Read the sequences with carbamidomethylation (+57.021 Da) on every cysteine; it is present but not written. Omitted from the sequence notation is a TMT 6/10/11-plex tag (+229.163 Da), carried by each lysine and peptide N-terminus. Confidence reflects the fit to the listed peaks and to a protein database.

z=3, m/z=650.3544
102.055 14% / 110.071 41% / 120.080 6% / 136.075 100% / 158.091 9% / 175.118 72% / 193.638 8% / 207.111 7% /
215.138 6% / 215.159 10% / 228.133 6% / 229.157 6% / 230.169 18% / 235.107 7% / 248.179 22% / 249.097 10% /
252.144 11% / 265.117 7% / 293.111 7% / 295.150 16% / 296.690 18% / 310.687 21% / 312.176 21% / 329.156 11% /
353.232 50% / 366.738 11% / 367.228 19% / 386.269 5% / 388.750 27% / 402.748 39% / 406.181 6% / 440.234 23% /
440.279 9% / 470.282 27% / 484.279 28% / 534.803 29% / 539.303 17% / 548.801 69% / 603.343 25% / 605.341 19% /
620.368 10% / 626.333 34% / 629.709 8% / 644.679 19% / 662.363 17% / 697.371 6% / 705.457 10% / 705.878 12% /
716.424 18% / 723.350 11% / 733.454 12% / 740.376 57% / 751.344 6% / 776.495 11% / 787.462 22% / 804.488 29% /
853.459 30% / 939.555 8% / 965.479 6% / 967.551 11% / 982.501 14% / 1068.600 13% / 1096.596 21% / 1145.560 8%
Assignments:
175.118  y1 +R
312.176  y2 +H
440.234  y3 +Q
539.303  y4 +V
626.333  y5 +S
740.376  y6 +N
853.459  y7 +L
982.501  y8 +E
1145.560  y9 +Y
386.269  b1 +R
193.638  b1(2+)
229.157  b2(2+) +A
620.368  b3 +Y
310.687  b3(2+)
733.454  b4 +I
367.228  b4(2+)
804.488  b5 +A
402.748  b5(2+)
967.551  b6 +Y
484.279  b6(2+)
1096.596  b7 +E
548.801  b7(2+)
605.341  b8(2+) +L
662.363  b9(2+) +N
705.878  b10(2+) +S
158.091  y1-NH3
295.150  y2-NH3
723.350  y6-NH3
965.479  y8-NH3
440.279  b2-NH3
603.343  b3-NH3
716.424  b4-NH3
787.462  b5-NH3
697.371  b10-NH3(2+)
705.457  a4
776.495  a5
939.555  a6
1068.600  a7
644.679  prec-NH3(3+)
207.111  internal AY-CO
228.133  internal LN
235.107  internal AY
265.117  internal YE-CO
293.111  internal YE
102.055  imm E
110.071  imm H
136.075  imm Y
230.169  tag ion
Peptide call: RAYIAYELNSVQHR
Chance of being right: 0.99
PTMs: only the fixed ones | Formula: C84[13C]4H138N25[15N]O24 | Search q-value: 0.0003 | Precursor neutral mass: 1948.041 Da | Order not fixed by the main ion series: none

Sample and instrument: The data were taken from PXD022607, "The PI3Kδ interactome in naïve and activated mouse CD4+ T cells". Sampled organism(s): Mus musculus. Affinity purification of biotin-tagged PI3K p110δ from primary mouse CD4+ T cells, compared with control purifications from BirA-only mice, identifies the p110δ interactome. Purifications from unstimulated and TCR-stimulated cells were compared, and the interactome of naïve CD4+ T cells was compared with that of IL-2-expanded T cell blasts. Three independent experiments were TMT10plex-labelled and pooled. Recorded for this sample: material: CD4+ T cell blasts; extract: streptavidin affinity purification; mixed: p110δ-AviTag vs control pull-down, unstimulated vs TCR-stimulated. Protease used: trypsin. Precursors were fragmented using HCD; instrument: Q Exactive Plus.